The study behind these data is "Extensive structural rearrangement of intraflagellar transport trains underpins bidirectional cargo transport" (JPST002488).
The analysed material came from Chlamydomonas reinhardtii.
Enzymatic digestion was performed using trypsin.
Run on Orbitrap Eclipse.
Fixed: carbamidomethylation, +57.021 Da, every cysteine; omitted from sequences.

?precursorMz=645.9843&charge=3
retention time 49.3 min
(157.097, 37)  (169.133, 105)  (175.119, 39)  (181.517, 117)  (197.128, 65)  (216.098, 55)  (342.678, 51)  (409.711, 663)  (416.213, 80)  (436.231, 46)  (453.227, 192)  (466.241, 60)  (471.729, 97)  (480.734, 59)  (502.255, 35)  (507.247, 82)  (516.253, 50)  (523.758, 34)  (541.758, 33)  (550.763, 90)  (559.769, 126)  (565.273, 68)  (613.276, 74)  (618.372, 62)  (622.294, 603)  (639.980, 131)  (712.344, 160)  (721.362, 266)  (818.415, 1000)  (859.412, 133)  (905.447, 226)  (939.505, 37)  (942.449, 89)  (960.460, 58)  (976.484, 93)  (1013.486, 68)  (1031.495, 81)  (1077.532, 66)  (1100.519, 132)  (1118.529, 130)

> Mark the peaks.
175.119: y1 +R
436.231: y3 +NF
565.273: y4 +E
622.294: y5 +G
721.362: y6 +V
818.415: y7 +P
409.711: y7++
905.447: y8 +S
453.227: y8++
976.484: y9 +A
1077.532: y10 +T
216.098: b2 +TN
466.241: b4 +LH
613.276: b5 +M[+15.9949]
712.344: b6 +V
859.412: b7 +F
960.460: b8 +T
480.734: b8++
1031.495: b9 +A
516.253: b9++
1118.529: b10 +S
559.769: b10++
942.449: b8-H2O
471.729: b8-H2O++
1013.486: b9-H2O
507.247: b9-H2O++
1100.519: b10-H2O
550.763: b10-H2O++
639.980: p-H2O+++
157.097: int(VG)
169.133: int(PV-CO)
197.128: int(PV)

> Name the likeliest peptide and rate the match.
TNLHM[+15.9949]VFTASPVGENFR
P(correct): 0.99
Close rivals: -

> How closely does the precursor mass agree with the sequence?
Calc. m/z 645.9842, error +0.1 ppm.

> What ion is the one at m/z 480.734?
It is b8++ at m/z 480.734: the first 8 residues (TNLHMVFT), charge 2+.

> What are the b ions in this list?
b2, b4, b5, b6, b7, b8, b9 and b10.